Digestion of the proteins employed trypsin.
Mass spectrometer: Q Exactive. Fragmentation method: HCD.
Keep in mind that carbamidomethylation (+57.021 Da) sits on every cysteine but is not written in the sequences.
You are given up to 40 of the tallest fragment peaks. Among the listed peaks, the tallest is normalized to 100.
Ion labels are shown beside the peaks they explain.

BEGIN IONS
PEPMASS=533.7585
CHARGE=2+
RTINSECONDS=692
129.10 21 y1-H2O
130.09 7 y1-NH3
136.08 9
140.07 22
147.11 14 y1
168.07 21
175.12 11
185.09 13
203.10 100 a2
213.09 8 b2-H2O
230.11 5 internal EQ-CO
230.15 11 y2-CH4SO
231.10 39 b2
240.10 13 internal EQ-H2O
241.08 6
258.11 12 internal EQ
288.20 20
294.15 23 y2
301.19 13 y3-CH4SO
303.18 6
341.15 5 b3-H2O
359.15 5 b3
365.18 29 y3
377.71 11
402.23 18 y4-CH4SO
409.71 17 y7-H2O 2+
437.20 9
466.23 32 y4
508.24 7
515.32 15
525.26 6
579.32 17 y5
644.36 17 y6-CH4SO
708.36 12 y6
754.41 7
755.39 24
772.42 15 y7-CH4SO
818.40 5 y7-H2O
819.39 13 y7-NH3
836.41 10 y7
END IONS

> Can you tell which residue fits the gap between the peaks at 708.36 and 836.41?
The residue matching the gap of 128.05 is glutamine (Q), residue mass 128.06.

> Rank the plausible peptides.
TEQELTAM(+15.99)K
Probability: 0.99

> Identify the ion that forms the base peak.
The ion a2 accounts for m/z 203.10: the first 2 residues (TE), charge 1+, minus CO.

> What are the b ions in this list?
b2 and b3.